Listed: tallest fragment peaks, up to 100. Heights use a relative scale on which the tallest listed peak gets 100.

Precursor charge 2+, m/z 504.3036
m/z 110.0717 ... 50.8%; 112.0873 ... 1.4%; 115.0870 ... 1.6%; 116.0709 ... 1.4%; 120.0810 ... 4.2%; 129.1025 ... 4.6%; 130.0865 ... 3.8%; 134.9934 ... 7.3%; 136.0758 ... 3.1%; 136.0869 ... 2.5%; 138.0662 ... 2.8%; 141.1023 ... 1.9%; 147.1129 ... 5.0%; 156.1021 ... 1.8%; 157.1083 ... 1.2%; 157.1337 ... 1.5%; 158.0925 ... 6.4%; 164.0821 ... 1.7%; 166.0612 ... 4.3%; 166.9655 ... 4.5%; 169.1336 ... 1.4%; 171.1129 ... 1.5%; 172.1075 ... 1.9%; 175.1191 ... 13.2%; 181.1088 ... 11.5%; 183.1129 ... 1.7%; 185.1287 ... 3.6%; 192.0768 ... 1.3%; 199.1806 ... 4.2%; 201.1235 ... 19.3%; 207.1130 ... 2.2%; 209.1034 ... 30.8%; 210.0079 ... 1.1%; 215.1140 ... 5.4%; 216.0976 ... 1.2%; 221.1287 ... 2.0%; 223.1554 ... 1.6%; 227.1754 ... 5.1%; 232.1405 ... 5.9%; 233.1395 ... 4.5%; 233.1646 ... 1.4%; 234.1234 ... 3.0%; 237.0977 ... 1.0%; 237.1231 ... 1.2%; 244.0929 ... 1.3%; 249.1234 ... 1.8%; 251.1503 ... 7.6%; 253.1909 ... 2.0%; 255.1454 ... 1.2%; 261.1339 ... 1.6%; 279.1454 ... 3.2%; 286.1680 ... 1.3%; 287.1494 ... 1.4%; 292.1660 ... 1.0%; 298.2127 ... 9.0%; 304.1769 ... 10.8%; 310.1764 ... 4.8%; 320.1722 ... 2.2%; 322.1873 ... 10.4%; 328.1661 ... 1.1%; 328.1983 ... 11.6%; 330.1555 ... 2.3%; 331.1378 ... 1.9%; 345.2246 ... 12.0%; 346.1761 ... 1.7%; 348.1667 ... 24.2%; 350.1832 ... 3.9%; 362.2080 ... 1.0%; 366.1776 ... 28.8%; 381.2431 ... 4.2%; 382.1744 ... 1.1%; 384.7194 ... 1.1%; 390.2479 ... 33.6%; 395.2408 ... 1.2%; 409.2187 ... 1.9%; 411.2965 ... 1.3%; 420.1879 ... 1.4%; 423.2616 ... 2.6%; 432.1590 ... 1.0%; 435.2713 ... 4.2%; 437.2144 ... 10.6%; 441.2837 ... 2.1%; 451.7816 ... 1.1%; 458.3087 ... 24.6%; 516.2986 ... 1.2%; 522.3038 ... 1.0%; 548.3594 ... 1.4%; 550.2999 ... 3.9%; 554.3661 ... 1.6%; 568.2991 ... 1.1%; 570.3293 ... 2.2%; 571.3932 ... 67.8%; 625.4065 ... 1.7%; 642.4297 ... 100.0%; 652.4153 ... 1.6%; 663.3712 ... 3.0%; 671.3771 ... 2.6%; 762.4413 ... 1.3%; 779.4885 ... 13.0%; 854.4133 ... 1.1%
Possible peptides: {"DIHALILGR": "99%"}
PTMs: none
Bonds covered: 7 of 8
Protein: Glutaryl-CoA dehydrogenase, mitochondrial (GCDH, Q92947)
Location: 418-426
Order taken from the database: D1-I2
Interpreted peaks: y6 (642.4297), y5 (571.3932), H immonium (110.0717), y7²⁺ (390.2479), HA internal (209.1034), b3 (366.1776), y4 (458.3087), b3-H2O (348.1667), a2 (201.1235), y1 (175.1191), y7 (779.4885), y3 (345.2246), y3-NH3 (328.1983), HA-CO internal (181.1088), b4 (437.2144), IHA internal (322.1873), ALI internal (298.2127), IH internal (251.1503), y1-NH3 (158.0925), y2 (232.1405), y2-NH3 (215.1140), LI internal (227.1754), IHAL internal (435.2713), LI-CO internal (199.1806), b5 (550.2999), AL internal (185.1287), y4-NH3 (441.2837), a4 (409.2187), y6-NH3 (625.4065), IH-CO internal (223.1554), y5-NH3 (554.3661), LG internal (171.1129), AL-CO internal (157.1337), R-NH3 immonium (112.0873), ALIL internal (411.2965), y1-H2O (157.1083), a5 (522.3038)

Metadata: Taxon: Homo sapiens. Fragmented by HCD.